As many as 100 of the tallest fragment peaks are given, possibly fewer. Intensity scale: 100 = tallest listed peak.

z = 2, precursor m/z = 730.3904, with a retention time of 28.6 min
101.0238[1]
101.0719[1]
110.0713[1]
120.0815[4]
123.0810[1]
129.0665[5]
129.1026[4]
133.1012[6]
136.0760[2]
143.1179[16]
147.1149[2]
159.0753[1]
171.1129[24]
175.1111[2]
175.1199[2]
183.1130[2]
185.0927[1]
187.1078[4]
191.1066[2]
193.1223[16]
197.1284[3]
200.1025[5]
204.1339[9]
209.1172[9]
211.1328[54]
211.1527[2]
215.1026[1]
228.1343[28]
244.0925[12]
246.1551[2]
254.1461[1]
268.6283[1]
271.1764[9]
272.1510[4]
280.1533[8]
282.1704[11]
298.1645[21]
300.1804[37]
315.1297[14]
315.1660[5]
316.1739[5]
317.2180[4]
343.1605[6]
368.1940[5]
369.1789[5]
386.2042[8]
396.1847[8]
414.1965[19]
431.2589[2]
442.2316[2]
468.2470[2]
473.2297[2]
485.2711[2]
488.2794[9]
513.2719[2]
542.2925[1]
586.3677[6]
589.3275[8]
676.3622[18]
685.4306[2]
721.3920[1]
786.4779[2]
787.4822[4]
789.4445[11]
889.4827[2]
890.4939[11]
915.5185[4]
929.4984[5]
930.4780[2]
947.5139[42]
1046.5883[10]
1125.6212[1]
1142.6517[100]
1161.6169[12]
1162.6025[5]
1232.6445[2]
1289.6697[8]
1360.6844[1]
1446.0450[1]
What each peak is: 147.1149 = y(1) +K | 204.1339 = y(2) +G | 317.2180 = y(3) +L | 431.2589 = y(4) +N | 488.2794 = y(5) +G | 589.3275 = y(6) +T | 676.3622 = y(7) +S | 789.4445 = y(8) +L | 890.4939 = y(9) +T | 947.5139 = y(10) +G | 1046.5883 = y(11) +V | 1161.6169 = y(12) +D | 1232.6445 = y(13) +A | 1289.6697 = y(14) +G | 171.1129 = b(2) +VA | 228.1343 = b(3) +G | 414.1965 = b(5) +AD | 513.2719 = b(6) +V | 129.1026 = y(1)-H2O | 187.1078 = y(2)-NH3 | 929.4984 = y(10)-H2O | 930.4780 = y(10)-NH3 | 396.1847 = b(5)-H2O | 143.1179 = a(2) | 386.2042 = a(5) | 485.2711 = a(6) | 721.3920 = p-H2O 2+ | 200.1025 = int. AGA | 244.0925 = int. GAD | 315.1297 = int. AGAD | 343.1605 = int. GADV
Leading candidate: VAGADVGTLSTGNLGK
Reliability: confident, 99%
Also possible: nothing close
Chemical formula: C61H106N18O23 | Theoretical neutral mass: 1458.7678 Da | Mass error: -1.1 ppm | Explained intensity: 46% | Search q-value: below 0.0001 | Protein match: Late embryogenesis abundant-like protein (MXAN_6829, Q1CXC7) | Location: 181-196 | Protein's organism: Myxococcus xanthus | Observed mass: 1458.766 Da

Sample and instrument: The sample was taken from Myxococcus xanthus DK 1622. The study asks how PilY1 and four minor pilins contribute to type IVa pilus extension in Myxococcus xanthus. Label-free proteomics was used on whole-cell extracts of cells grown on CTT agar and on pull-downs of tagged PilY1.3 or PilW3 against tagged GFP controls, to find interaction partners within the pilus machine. Conditions of this sample: strain: DK1622 derivative. Protease used: trypsin. Spectra were acquired on Q Exactive.